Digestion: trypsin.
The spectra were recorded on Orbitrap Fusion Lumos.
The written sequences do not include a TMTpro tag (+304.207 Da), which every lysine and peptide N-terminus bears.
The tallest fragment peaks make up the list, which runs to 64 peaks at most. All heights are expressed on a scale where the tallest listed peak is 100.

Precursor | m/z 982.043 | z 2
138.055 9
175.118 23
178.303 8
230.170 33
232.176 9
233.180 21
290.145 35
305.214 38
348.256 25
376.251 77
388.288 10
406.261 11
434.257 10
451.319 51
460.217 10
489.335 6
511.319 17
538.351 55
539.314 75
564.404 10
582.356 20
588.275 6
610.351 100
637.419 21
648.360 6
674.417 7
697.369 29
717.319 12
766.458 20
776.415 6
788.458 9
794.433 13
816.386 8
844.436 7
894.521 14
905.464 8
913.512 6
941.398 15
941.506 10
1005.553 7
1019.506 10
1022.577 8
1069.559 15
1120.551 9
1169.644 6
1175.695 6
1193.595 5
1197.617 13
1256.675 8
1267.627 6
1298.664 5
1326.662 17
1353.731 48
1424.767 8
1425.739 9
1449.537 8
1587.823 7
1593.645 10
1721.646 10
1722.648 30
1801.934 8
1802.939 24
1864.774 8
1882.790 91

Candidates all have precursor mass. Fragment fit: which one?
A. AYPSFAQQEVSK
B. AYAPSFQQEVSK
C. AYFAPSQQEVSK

Best fit: B
Counting the matched b and y ions gives 16 for A, 20 for B and 16 for C.

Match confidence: 99%
Peak identities:
- 305.21: cleaved tag
- 348.26: a1
- 376.25: b1
- 451.32: y1
- 460.22: int PSFQ
- 511.32: a2
- 538.35: y2
- 539.31: b2
- 582.36: a3
- 588.28: int PSFQQ
- 610.35: b3
- 637.42: y3
- 717.32: int PSFQQE
- 766.46: y4
- 794.43: b5
- 894.52: y5
- 913.51: a6
- 941.51: b6
- 1005.55: y6-NH3
- 1022.58: y6
- 1069.56: b7
- 1169.64: y7
- 1197.62: b8
- 1256.68: y8
- 1298.66: a9
- 1326.66: b9
- 1353.73: y9
- 1424.77: y10
- 1425.74: b10
- 1587.82: y11